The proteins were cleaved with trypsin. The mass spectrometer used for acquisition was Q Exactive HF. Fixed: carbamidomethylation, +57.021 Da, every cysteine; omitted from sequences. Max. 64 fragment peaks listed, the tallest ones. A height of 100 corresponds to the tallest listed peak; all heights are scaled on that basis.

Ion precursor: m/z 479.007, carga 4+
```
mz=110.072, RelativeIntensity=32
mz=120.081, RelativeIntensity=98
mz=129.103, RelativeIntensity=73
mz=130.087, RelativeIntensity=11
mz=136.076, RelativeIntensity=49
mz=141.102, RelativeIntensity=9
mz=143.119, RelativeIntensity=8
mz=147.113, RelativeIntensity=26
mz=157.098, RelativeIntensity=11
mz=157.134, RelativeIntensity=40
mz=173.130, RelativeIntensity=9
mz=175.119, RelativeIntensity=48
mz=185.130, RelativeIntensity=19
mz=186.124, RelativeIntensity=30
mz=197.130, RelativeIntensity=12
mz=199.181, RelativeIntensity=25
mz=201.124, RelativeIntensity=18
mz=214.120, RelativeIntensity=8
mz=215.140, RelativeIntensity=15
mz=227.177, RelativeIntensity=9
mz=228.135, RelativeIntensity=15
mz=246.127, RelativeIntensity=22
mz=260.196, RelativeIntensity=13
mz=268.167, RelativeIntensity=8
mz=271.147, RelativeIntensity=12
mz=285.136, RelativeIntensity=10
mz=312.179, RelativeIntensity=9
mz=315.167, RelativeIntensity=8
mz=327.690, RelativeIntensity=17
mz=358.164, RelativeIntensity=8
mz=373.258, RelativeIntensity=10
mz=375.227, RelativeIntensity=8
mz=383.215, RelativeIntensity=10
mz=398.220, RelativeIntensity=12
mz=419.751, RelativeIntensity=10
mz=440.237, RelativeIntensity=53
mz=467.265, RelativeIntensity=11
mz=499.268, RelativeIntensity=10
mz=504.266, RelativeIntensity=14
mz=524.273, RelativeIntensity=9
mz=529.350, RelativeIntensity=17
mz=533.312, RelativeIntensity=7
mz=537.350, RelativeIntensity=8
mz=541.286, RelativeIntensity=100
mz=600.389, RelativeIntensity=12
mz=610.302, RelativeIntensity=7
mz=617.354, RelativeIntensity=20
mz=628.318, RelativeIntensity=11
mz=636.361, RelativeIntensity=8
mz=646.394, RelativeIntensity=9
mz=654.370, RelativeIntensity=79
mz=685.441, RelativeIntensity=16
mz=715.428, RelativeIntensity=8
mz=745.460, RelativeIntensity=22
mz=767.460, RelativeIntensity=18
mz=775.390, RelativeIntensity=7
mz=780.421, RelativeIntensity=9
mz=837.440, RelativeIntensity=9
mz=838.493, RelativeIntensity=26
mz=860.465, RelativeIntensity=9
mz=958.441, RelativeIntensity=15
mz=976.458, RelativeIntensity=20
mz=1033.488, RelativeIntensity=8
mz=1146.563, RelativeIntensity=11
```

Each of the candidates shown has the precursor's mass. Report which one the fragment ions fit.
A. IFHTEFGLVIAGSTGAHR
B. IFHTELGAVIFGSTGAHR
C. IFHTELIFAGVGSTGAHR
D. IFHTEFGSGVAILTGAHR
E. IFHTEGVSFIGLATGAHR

Best fit: D
Match counts for b and y ions: 10 for A, 9 for B, 9 for C, 16 for D and 9 for E.

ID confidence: firm
Matched peaks:
110.072,imm(H)
120.081,imm(F)
129.103,GV-CO internal
157.098,GV internal
157.134,AI-CO internal
175.119,y1
185.130,AI internal
197.130,LT-H2O internal
199.181,IL-CO internal
215.140,LT internal
227.177,IL internal
228.135,GVA internal
271.147,y5++
285.136,FH internal
312.179,y2
315.167,SGVA internal
327.690,y6++
375.227,y7-H2O++
383.215,y3
398.220,b3
419.751,y8++
440.237,y4
499.268,b4
541.286,y5
610.302,b5-H2O
628.318,b5
636.361,y6-H2O
654.370,y6
767.460,y7
838.493,y8
958.441,b9-H2O
976.458,b9
1146.563,b11